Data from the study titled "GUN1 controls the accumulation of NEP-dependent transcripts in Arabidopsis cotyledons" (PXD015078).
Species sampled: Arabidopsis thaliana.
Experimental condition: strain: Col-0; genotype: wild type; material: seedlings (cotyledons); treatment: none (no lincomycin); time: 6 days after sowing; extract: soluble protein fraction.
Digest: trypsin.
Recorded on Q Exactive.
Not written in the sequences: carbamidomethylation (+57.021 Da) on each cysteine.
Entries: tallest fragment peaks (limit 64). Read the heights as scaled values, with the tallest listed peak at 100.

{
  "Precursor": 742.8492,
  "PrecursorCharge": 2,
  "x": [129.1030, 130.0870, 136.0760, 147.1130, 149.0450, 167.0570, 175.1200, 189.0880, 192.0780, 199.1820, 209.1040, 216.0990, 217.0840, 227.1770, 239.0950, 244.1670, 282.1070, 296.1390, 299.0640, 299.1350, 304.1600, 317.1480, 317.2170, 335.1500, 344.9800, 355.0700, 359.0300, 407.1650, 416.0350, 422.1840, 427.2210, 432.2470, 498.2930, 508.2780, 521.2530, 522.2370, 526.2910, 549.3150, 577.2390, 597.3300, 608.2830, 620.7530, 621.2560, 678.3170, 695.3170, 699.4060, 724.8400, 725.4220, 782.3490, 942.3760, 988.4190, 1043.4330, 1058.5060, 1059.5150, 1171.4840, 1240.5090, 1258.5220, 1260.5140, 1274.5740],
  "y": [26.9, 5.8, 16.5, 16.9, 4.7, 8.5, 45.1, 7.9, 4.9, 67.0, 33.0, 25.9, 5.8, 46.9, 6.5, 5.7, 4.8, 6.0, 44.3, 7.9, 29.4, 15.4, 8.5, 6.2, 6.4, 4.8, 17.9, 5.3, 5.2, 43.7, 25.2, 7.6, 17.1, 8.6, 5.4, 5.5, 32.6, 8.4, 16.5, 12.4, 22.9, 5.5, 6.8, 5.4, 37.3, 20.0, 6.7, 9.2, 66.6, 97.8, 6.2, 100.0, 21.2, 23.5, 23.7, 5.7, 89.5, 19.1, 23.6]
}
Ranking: {"ILSQTCSSSVSCR": "99%"}
Molecular formula: C57H101N19O23S2
Precursor mass error: +5.3 ppm
Cleavages seen: 11 of 12
Neutral mass: 1483.684 Da
Order not fixed by the main ion series: none
Fragment ions:
m/z 1043.4330: y9
m/z 942.3760: y8
m/z 1258.5220: y11
m/z 199.1820: a2
m/z 782.3490: y7
m/z 227.1770: b2
m/z 175.1200: y1
m/z 422.1840: y3
m/z 695.3170: y6
m/z 526.2910: b5-17
m/z 216.0990: int(SQ)
m/z 1171.4840: y10
m/z 608.2830: y5
m/z 577.2390: y10-18^2+
m/z 317.1480: int(SQT)
m/z 299.1350: int(SQT-18)
m/z 621.2560: y11-17^2+
m/z 335.1500: y2
m/z 1240.5090: y11-18
m/z 620.7530: y11-18^2+
m/z 521.2530: y4